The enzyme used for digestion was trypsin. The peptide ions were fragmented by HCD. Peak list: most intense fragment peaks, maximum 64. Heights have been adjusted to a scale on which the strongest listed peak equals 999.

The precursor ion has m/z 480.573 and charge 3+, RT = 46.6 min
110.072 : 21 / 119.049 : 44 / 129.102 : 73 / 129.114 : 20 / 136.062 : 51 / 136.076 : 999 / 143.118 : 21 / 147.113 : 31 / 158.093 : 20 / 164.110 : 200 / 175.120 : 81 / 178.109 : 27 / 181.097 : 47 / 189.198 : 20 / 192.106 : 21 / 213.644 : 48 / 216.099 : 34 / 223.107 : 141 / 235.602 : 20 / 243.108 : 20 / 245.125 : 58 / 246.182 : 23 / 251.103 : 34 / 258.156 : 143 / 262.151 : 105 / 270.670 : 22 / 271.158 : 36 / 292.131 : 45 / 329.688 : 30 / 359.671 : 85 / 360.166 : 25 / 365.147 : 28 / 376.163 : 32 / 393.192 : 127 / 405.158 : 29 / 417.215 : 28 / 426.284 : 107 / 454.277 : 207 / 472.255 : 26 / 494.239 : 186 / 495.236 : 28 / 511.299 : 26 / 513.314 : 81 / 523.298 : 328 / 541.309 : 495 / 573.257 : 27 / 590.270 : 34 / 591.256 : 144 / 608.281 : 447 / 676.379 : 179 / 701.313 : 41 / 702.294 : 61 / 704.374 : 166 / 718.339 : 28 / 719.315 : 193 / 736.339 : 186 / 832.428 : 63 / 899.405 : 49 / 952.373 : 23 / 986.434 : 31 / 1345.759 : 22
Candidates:
#1 RTPVSYQNTMSR (99%)
Modifications: none
Formula: C59H98N20O20S
Backbone bonds with an ion: 10 of 11
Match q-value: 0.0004
Stretches of unproven order: R1-T2
Fragment annotation:
m/z 129.114: a1
m/z 136.076: imm Y
m/z 158.093: y1-NH3
m/z 175.120: y1
m/z 178.109: b3(2+)
m/z 216.099: internal-NT
m/z 223.107: internal-SY-CO
m/z 243.108: internal-QN
m/z 245.125: y2-NH3
m/z 251.103: internal-SY
m/z 258.156: b2
m/z 262.151: y2
m/z 271.158: b5(2+)
m/z 292.131: internal-YQ
m/z 359.671: y6-H2O(2+)
m/z 376.163: y3-NH3
m/z 393.192: y3
m/z 426.284: a4
m/z 454.277: b4
m/z 494.239: y4
m/z 513.314: a5
m/z 523.298: b5-H2O
m/z 541.309: b5
m/z 590.270: y5-H2O
m/z 591.256: y5-NH3
m/z 608.281: y5
m/z 676.379: a6
m/z 704.374: b6
m/z 719.315: y6-NH3
m/z 736.339: y6
m/z 832.428: b7
m/z 899.405: y7
m/z 986.434: y8